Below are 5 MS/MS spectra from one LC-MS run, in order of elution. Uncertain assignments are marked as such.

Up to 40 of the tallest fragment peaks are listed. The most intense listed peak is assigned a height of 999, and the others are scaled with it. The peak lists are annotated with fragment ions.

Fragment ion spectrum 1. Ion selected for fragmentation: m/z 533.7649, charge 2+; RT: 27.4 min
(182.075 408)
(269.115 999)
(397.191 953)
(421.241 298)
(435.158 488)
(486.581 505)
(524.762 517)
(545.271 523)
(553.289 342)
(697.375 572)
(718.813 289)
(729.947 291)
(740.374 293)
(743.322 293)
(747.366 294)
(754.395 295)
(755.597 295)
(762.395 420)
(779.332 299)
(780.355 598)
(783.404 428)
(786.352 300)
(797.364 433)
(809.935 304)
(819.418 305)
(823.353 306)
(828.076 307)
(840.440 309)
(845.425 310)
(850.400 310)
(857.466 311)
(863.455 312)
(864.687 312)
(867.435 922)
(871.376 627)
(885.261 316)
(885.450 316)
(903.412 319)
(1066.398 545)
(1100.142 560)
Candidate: unidentified

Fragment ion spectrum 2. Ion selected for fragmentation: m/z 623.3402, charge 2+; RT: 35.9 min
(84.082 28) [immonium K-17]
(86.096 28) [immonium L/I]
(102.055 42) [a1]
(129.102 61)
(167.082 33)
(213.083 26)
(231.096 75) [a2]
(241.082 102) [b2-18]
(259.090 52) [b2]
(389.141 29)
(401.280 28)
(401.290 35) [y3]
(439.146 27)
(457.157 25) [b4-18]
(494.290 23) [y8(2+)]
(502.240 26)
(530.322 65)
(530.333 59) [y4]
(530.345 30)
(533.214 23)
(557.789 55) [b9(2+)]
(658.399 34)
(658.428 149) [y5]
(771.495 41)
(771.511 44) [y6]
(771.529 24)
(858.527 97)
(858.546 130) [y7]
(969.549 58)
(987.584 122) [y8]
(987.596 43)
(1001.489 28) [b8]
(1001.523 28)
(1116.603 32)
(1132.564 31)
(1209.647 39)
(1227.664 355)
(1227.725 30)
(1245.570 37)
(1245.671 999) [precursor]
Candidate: EEESLKERLI
Probability correct: 99%
Bonds covered: 8 of 9
Species: Homo sapiens

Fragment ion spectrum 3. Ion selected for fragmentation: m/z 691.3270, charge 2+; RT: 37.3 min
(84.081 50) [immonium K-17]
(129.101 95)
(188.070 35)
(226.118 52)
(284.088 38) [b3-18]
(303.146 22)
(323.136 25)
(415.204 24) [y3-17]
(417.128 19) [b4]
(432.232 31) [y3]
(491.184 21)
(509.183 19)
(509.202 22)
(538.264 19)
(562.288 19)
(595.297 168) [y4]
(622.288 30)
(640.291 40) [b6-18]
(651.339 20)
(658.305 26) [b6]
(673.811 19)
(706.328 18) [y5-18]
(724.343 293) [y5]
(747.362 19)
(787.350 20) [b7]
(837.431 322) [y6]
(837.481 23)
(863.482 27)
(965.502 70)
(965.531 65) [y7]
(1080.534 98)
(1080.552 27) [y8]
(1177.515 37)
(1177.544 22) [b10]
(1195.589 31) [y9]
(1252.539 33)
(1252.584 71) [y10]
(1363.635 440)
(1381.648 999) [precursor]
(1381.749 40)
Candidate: EGDDKIEYRAW
Probability correct: 99%
Bonds covered: 9 of 10
Species: Homo sapiens

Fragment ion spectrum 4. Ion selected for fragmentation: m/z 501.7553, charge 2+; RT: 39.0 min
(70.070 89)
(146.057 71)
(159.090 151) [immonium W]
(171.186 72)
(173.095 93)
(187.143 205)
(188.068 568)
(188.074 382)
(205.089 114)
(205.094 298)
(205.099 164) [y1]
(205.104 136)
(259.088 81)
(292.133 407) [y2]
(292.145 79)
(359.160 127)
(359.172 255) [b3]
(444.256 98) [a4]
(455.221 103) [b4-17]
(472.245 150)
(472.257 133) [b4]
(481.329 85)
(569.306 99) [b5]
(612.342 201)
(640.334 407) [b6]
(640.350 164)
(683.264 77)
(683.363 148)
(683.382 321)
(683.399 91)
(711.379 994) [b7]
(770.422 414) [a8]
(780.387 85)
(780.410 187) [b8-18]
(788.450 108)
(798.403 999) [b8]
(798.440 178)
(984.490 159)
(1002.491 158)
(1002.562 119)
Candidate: SDRLPAASW
Probability correct: 95%
Bonds covered: 6 of 8
Species: Homo sapiens

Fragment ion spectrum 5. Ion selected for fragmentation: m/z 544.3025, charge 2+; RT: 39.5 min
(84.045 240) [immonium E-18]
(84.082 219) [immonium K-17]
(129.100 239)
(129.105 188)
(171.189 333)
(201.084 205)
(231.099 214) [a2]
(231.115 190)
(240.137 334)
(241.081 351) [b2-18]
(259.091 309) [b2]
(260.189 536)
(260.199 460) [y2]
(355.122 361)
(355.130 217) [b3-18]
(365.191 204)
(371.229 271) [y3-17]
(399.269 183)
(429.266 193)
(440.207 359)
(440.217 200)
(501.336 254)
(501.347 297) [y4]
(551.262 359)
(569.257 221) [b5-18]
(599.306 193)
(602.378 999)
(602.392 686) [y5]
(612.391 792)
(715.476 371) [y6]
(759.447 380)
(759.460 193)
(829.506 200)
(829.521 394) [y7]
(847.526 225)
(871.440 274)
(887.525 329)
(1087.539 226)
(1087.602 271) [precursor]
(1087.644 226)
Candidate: EENITLQKL
Probability correct: 90%
Bonds covered: 5 of 8
Species: Homo sapiens

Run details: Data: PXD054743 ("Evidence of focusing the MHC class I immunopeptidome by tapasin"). Taxonomy: Homo sapiens. The study asks whether the peptide-editing chaperone tapasin focuses the MHC class I peptide repertoire toward high-affinity ligands. MHC class I peptides were eluted from 721.220 cells engineered to express tapasin and one of three closely related allomorphs: HLA-B*44:02 (tapasin dependent), HLA-B*44:05 (tapasin independent) or HLA-B*44:05 W147A (tapasin dependent). The peptides of each line were fractionated into pools and analysed by mass spectrometry. The sample: strain: LCL 721.220; material: B-lymphoblast cell line; genotype: HLA-B*44:02 with tapasin; extract: MHC class I immunoaffinity purified peptides, acid eluted; fraction: 6. No protease digestion was performed before the peptides were measured. MS/MS acquired on TripleTOF 5600.